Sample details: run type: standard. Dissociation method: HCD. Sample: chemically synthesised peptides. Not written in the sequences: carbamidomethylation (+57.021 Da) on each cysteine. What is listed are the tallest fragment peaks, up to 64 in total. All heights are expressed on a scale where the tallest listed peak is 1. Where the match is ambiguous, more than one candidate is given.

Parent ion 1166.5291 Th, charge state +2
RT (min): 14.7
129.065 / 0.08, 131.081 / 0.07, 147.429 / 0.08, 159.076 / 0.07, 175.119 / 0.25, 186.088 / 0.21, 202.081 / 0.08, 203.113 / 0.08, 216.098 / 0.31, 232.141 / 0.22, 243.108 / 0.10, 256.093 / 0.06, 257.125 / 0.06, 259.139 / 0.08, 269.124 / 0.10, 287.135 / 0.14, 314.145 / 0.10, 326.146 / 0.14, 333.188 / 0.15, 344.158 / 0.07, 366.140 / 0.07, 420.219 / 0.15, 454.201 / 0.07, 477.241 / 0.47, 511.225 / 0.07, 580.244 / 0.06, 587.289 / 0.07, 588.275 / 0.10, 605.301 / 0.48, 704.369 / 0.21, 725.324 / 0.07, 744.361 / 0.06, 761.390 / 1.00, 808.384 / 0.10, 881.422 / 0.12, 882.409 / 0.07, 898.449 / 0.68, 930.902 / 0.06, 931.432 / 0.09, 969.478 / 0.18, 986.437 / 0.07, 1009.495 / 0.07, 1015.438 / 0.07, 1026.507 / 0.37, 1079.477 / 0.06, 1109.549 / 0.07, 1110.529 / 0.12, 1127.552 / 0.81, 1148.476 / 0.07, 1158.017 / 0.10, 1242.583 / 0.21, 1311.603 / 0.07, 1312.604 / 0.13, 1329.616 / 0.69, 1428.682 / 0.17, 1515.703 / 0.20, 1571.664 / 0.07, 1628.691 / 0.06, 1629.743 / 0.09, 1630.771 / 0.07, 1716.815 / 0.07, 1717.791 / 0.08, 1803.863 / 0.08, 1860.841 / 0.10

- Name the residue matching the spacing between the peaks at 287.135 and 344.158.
  gap=57.023; residue=glycine (G); residue mass=57.021

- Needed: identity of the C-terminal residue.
  R, arginine.

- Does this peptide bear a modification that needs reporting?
  None.

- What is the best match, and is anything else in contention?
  {"SAGAGQGSSNSVSDTGAHGVQGSSAR": "secure"}

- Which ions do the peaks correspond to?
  {"129.065": "int. AG", "131.081": "a2", "159.076": "b2", "175.119": "y1", "186.088": "int. GQ", "202.081": "int. SN", "216.098": "b3", "243.108": "int. GQG", "257.125": "int. AGQ", "259.139": "a4", "269.124": "b4-H2O", "287.135": "b4", "314.145": "int. GAGQ", "326.146": "b5-H2O", "333.188": "y3", "344.158": "b5", "420.219": "y4", "454.201": "b6-H2O", "477.241": "y5", "511.225": "b7-H2O", "587.289": "y6-H2O", "588.275": "y6-NH3", "605.301": "y6", "704.369": "y7", "744.361": "y8-NH3", "761.390": "y8", "881.422": "y9-NH3", "898.449": "y9", "969.478": "y10", "1026.507": "y11", "1079.477": "b25²⁺", "1109.549": "y12-H2O", "1110.529": "y12-NH3", "1127.552": "y12", "1158.017": "precursor-NH3²⁺", "1242.583": "y13", "1311.603": "y14-H2O", "1329.616": "y14", "1428.682": "y15", "1515.703": "y16", "1571.664": "b18", "1628.691": "b19", "1629.743": "y17", "1860.841": "y20"}

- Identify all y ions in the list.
  y1, y3, y4, y5, y6, y7, y8, y9, y10, y11, y12, y13, y14, y15, y16, y17 and y20.

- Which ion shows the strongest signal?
  Peak m/z 761.390 -> y8: the last 8 residues (GVQGSSAR), charge 1+.

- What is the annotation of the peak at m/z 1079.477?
  The peak at m/z 1079.477 is b25²⁺: the first 25 residues (SAGAGQGSSNSVSDTGAHGVQGSSA), charge 2+.